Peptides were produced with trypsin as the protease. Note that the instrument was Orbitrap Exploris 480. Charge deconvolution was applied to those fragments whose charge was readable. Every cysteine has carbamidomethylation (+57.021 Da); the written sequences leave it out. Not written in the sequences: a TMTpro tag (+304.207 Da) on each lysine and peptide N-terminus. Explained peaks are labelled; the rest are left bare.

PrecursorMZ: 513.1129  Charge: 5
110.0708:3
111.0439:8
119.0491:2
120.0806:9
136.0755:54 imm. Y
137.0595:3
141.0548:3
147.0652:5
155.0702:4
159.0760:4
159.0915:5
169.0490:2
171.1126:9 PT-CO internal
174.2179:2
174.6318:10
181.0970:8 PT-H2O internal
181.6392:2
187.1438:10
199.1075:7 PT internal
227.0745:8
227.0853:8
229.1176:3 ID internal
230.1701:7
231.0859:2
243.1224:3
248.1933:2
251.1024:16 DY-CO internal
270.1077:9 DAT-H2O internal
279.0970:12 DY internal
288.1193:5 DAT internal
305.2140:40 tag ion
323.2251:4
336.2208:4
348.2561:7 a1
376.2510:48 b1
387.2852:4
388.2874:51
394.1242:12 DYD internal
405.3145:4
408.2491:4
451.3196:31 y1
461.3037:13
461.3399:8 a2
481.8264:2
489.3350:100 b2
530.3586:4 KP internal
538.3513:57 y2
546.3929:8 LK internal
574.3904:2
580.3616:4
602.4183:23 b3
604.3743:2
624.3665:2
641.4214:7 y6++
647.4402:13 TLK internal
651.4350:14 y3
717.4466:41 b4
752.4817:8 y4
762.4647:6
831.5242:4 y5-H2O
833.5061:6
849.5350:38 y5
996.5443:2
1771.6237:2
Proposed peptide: ALIDYDATLKPTLSK, very strong, 99%
Modified residues: only the fixed ones
Chemical formula: C99[13C]21H200N20[15N]6O33
Mass error: -0.6 ppm
Share of listed intensity explained: 73%
Bonds covered: 10 of 14
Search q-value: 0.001
Neutral mass: 2560.528 Da
Order taken from the database: Y5-L9